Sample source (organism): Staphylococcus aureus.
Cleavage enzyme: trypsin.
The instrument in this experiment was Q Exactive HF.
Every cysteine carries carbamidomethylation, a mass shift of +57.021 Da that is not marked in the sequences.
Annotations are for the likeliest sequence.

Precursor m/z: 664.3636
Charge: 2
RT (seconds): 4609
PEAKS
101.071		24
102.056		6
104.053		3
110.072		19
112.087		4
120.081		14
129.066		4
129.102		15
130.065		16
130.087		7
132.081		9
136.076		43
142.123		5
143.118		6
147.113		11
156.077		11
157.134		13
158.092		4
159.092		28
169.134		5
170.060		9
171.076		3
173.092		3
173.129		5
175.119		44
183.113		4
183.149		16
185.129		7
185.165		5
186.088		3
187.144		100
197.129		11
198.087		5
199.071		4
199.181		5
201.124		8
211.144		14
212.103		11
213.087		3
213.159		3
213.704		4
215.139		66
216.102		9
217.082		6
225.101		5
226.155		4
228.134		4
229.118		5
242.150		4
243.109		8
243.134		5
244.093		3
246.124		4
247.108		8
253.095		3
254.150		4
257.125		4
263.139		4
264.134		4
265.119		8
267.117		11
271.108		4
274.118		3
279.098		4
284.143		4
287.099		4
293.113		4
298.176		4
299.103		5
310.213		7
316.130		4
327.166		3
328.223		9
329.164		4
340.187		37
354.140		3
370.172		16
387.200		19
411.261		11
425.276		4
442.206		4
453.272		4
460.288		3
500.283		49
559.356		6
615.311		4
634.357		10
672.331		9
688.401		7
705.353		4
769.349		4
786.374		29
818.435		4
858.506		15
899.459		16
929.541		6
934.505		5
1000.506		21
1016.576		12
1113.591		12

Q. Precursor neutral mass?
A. It is 1326.713 Da, since (m/z − 1.00728) × 2 gives that value.

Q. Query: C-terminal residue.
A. R = arginine.

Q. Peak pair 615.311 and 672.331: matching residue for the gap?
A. That is a gap of 57.020, so it matches glycine (G) (residue mass 57.021).

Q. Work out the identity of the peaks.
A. 112.087 (immonium R-NH3), 158.092 (y1-NH3+), 175.119 (y1+), 183.149 (int(IP-CO)), 187.144 (a2+), 197.129 (b2-H2O+), 201.124 (int(DI-CO)), 211.144 (int(IP)), 213.087 (int(PD)), 215.139 (b2+), 228.134 (int(IN)), 229.118 (int(DI)), 287.099 (int(NGD)), 310.213 (b3-H2O+), 328.223 (b3+), 370.172 (y3-NH3+), 387.200 (y3+), 411.261 (b4-H2O+), 500.283 (y4+), 615.311 (y5+), 672.331 (y6+), 769.349 (y7-NH3+), 786.374 (y7+), 899.459 (y8+), 1000.506 (y9+), 1113.591 (y10+)

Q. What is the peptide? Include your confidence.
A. TLLTINGDIPDR, near certain

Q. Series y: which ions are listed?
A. y1, y3, y4, y5, y6, y7, y8, y9 and y10.

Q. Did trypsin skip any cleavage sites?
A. No missed cleavages.

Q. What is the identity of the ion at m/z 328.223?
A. That peak, m/z 328.223, is b3+: the first 3 residues (TLL), charge 1+.

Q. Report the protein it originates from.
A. Probable tRNA-dihydrouridine synthase (dus, P67716), residues 203 to 214.